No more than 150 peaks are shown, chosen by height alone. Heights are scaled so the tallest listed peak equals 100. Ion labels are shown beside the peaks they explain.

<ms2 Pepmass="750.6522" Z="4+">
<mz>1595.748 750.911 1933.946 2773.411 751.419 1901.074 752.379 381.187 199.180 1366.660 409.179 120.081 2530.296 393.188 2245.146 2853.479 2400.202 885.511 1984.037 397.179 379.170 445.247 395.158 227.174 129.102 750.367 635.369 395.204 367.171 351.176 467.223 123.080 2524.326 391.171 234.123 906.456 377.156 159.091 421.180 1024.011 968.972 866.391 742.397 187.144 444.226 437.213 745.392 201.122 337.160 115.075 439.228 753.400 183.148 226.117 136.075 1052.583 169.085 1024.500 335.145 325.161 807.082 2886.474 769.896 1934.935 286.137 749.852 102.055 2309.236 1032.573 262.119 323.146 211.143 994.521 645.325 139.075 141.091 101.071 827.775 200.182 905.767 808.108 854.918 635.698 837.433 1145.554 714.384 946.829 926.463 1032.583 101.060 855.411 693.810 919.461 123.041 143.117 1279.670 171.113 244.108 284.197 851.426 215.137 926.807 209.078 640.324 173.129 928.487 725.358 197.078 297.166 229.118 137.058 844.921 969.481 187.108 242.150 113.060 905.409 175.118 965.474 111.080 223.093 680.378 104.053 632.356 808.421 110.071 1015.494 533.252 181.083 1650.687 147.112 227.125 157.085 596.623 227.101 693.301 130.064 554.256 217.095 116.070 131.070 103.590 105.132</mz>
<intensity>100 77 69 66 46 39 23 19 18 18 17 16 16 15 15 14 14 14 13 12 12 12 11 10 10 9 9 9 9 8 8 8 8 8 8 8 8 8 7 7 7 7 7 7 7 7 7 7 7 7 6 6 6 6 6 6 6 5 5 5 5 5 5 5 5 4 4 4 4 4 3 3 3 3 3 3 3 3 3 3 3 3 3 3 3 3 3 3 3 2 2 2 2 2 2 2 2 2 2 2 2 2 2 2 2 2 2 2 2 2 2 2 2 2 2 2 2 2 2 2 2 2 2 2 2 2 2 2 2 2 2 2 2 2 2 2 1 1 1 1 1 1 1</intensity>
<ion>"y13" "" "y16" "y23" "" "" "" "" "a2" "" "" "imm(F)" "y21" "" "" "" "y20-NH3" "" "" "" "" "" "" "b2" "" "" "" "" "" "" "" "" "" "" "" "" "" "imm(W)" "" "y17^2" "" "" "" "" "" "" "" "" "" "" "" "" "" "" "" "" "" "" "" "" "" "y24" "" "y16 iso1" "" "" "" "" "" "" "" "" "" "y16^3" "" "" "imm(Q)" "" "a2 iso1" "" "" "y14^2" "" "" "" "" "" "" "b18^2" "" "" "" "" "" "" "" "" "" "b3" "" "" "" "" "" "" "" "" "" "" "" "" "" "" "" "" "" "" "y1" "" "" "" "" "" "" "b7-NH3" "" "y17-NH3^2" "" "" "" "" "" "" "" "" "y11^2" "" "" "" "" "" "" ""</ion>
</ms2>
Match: LLGWIQNKLPQLPITNFSRDW[+31.9898]QSGR
Certainty: 35%
Measured neutral mass: 2998.580 Da

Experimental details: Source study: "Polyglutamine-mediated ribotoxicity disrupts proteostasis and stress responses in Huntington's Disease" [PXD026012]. The study's record names Homo sapiens and Mus musculus. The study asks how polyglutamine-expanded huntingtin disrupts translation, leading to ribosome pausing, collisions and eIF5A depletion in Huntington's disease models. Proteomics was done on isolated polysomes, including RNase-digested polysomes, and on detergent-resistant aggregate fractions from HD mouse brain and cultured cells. Experimental condition: method: HCD, Orbitrap MS/MS peak list (MaxQuant). Digestion protease: trypsin. The software merged each recognised isotope cluster into one peak at charge 1.